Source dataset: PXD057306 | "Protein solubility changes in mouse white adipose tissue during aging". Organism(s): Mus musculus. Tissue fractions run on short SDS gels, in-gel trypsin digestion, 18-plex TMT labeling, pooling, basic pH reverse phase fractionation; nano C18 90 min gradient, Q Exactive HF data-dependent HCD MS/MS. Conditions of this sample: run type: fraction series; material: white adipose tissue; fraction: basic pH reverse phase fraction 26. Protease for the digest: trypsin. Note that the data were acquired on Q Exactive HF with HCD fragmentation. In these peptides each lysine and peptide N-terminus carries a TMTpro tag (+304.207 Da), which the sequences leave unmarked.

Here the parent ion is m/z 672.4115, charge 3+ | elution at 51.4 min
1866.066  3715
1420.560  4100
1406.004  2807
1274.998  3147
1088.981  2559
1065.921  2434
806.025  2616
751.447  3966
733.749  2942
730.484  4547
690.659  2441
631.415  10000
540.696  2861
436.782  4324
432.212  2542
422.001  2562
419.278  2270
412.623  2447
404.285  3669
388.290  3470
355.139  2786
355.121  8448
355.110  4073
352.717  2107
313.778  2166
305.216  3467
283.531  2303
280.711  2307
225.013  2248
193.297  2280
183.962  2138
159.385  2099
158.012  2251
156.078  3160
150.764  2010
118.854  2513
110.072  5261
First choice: VVAGVAAALAHKYH 90%
Molecular formula: C81[13C]14H153N21[15N]4O22 | Calculated monoisotopic mass: 2014.1973 Da | Precursor mass error: +7.6 ppm | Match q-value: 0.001 | Observed mass: 2014.213 Da
Fragment matches:
110.072: imm H
156.078: y1
305.216: whole tag
404.285: b1
631.415: b4
730.484: b5
751.447: y3